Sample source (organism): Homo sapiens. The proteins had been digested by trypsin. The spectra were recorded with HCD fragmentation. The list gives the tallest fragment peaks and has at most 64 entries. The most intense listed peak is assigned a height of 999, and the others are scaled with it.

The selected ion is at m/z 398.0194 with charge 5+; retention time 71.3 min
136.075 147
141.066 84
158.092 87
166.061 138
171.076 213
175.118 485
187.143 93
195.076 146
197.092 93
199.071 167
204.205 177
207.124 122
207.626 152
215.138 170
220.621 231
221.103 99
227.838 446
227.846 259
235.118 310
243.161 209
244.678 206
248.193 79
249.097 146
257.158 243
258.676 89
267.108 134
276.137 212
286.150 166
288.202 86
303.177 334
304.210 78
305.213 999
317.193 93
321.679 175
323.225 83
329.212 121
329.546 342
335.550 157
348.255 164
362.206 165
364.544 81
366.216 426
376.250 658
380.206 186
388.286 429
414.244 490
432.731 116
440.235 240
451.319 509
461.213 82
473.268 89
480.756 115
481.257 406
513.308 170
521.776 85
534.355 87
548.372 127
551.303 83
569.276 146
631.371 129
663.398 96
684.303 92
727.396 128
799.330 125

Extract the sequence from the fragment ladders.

The precursor, m/z 398.0194 with charge state 5+, has neutral mass 1985.061 Da.

y series, C-terminal end first, starting from the mass of water plus a proton (19.018):
y1 175.118: +156.100 = R
y2 303.177: +128.059 = Q
y3 440.235: +137.058 = H
y4 569.276: +129.041 = E
y5 684.303: +115.027 = D
y6 799.330: +115.027 = D
From the end of the y ladder to the whole peptide (MH+): 1186.74 = unidentified residues

The b series is read from the N-terminus and starts from a proton (1.007):
b1 376.250: +375.243 = A with the terminal +304.21
b2 513.308: +137.058 = H

Joining the ladders at b 513.308 and y 799.330: 674.44 = unidentified residues

Putting the steps together: [TMTpro]-AH<674.44>DDEHQR. This is not a full sequence.

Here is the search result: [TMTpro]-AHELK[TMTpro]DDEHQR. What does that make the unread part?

- ELK[TMTpro]: calculated 674.429, observed 674.44
Whole peptide: calculated 1985.058 Da, measured 1985.061.

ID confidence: secure, 99%
Fragment annotation: y1-NH3 = 158.092; y1 = 175.118; y3^2+ = 220.621; b2^2+ = 257.158; y4-H2O^2+ = 276.137; y2-NH3 = 286.150; y2 = 303.177; cleaved tag = 305.213; b3^2+ = 321.679; a1 = 348.255; b1 = 376.250; y3 = 440.235; b7^3+ = 473.268; b2 = 513.308; y4 = 569.276; y5 = 684.303; y6 = 799.330